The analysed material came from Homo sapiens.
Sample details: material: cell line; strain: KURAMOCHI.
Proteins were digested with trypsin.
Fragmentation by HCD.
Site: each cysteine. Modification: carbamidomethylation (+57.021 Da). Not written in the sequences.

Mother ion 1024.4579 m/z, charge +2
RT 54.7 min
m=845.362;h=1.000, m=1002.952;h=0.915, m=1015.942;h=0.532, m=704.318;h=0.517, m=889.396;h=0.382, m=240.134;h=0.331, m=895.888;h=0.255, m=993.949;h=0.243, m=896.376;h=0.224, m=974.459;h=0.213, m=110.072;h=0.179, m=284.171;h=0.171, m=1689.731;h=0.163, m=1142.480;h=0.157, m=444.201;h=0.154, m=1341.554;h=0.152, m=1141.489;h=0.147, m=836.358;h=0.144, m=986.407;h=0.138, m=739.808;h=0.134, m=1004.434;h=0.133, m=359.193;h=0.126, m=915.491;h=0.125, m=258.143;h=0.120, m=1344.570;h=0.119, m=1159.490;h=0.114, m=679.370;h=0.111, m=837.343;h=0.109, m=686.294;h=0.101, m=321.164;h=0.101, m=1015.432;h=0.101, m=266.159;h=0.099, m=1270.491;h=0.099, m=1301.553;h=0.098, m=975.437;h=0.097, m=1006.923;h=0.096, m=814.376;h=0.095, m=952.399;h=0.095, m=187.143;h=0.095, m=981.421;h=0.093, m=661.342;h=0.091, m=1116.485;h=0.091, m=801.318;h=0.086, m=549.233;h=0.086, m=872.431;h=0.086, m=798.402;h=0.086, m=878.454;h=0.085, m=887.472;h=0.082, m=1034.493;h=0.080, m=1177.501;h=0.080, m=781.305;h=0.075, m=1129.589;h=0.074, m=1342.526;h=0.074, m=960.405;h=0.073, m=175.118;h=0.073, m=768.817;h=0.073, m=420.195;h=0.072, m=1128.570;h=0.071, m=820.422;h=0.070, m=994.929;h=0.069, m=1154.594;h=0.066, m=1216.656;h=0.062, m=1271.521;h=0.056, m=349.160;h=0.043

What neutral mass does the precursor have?
2046.901 Da, from (m/z − 1.00728) × 2.

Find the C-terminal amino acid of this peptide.
Lysine, symbol K.

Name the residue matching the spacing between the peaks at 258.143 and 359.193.
Here the gap is 101.050, a match for threonine (T) with its residue mass of 101.048.

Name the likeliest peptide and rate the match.
(+43.01)-TLTPGGHAEHDGQPYCHK - 99%

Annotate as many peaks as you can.
845.362 y15^2, 1015.942 parent-NH3^2, 704.318 y5, 889.396 y7, 240.134 b2-H2O, 895.888 y16^2, 110.072 imm. H, 284.171 y2, 1689.731 y15, 444.201 y3, 1341.554 y11, 1141.489 y9, 836.358 y15-H2O^2, 986.407 y8-H2O, 739.808 y12^2, 1004.434 y8, 359.193 b3, 258.143 b2, 1344.570 b13, 1159.490 b11, 1015.432 parent-H2O^2, 266.159 y2-H2O, 420.195 internal PGGHA, 349.160 internal PGGH

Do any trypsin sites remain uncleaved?
No.

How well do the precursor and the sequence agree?
Calculated m/z 1024.4556 implies an error of +2.3 ppm.

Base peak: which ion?
m/z 845.362 corresponds to y15^2, i.e. the last 15 residues (PGGHAEHDGQPYCHK), charge 2+.